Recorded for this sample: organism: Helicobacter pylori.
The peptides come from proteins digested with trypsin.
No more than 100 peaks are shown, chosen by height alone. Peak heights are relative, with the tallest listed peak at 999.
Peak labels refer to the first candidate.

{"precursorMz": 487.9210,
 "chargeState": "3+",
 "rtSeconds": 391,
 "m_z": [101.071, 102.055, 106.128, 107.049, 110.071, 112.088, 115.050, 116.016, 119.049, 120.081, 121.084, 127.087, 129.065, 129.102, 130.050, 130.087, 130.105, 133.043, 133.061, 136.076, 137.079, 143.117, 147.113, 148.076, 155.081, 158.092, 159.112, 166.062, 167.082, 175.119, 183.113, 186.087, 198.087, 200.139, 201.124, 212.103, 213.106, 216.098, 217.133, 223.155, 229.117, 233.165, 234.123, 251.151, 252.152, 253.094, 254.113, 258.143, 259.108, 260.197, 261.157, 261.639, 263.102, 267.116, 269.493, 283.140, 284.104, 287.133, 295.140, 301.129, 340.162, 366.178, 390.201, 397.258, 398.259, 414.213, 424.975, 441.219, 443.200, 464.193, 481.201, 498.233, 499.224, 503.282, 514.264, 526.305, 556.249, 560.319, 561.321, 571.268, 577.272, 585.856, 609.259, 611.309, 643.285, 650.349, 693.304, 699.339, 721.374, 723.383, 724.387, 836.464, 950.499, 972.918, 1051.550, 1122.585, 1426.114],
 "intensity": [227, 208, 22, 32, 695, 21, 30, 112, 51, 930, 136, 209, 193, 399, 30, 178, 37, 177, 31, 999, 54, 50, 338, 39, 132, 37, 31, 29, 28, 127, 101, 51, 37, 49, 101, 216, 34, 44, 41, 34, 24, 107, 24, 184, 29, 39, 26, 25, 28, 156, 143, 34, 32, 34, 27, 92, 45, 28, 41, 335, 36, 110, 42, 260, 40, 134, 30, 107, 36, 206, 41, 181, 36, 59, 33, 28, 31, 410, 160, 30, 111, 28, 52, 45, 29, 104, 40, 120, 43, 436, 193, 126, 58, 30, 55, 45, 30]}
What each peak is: a2+ at 101.071 | imm H at 110.071 | int(GP-CO) at 127.087 | b2+ at 129.065 | y1-H2O+ at 129.102 | y1-NH3+ at 130.087 | y1-H2O+ 13C at 130.105 | imm Y at 136.076 | imm Y 13C at 137.079 | y1+ at 147.113 | int(GP) at 155.081 | int(NA-CO) at 158.092 | int(NA) at 186.087 | int(TN-H2O) at 198.087 | int(PN) at 212.103 | int(PN) 13C at 213.106 | int(TN) at 216.098 | int(HL-CO) at 223.155 | int(HL) at 251.151 | int(HL) 13C at 252.152 | y2+ at 260.197 | int(PNA) at 283.140 | int(NAT) at 287.133 | int(YH) at 301.129 | b4+ at 340.162 | y3+ at 397.258 | y3+ 13C at 398.259 | int(YHL) at 414.213 | int(YYH) at 464.193 | int(PNATN) at 498.233 | y4+ at 560.319 | y4+ 13C at 561.321 | int(LYYH) at 577.272 | b7-NH3+ at 609.259 | b8-H2O+ at 721.374 | y5+ at 723.383 | y5+ 13C at 724.387 | y6+ at 836.464 | y7+ at 950.499 | y8+ at 1051.550 | y9+ at 1122.585
Best candidate: AGPNATNLYYHLK
Probability: 0.99
Other possibilities: none found
PTMs: none | Chemical formula: C67H100N18O19 | Calculated monoisotopic mass: 1460.7412 Da | Cleavages seen: 10 of 12 | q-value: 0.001 | Cleavage: one end was not made by the enzyme